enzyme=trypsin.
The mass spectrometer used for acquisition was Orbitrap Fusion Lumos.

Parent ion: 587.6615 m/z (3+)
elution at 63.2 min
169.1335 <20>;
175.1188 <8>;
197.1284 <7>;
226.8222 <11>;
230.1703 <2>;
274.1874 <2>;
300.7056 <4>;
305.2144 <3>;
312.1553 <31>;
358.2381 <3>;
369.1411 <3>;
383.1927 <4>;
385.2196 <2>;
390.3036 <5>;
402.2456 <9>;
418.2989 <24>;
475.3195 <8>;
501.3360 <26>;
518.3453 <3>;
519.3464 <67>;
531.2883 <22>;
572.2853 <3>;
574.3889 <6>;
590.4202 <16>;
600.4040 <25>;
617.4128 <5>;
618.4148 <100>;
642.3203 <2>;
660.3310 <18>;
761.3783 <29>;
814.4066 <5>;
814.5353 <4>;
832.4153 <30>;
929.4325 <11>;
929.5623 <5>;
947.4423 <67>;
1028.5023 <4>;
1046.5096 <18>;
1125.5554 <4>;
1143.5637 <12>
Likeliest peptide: (tmtpro)-ITVPVDATEEQVR (confidence 99%)
Calculated monoisotopic mass: 1759.9641 Da; Precursor mass error: -0.8 ppm; Matched intensity: 93%; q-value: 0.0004; Order not shown by the fragments: none
Peak labels:
169.1335 <20> "int. VP-CO";
175.1188 <8> "y1";
197.1284 <7> "int. VP";
226.8222 <11> "?";
230.1703 <2> "?";
274.1874 <2> "y2";
300.7056 <4> "?";
305.2144 <3> "intact tag";
312.1553 <31> "int. PVD";
358.2381 <3> "?";
369.1411 <3> "?";
383.1927 <4> "int. PVDA";
385.2196 <2> "y3-NH3";
390.3036 <5> "a1";
402.2456 <9> "y3";
418.2989 <24> "b1";
475.3195 <8> "?";
501.3360 <26> "b2-H2O";
518.3453 <3> "?";
519.3464 <67> "b2";
531.2883 <22> "y4";
572.2853 <3> "y10 2+";
574.3889 <6> "?";
590.4202 <16> "a3";
600.4040 <25> "b3-H2O";
617.4128 <5> "?";
618.4148 <100> "b3";
642.3203 <2> "y5-H2O";
660.3310 <18> "y5";
761.3783 <29> "y6";
814.4066 <5> "y7-H2O";
814.5353 <4> "b5";
832.4153 <30> "y7";
929.4325 <11> "y8-H2O";
929.5623 <5> "b6";
947.4423 <67> "y8";
1028.5023 <4> "y9-H2O";
1046.5096 <18> "y9";
1125.5554 <4> "y10-H2O";
1143.5637 <12> "y10"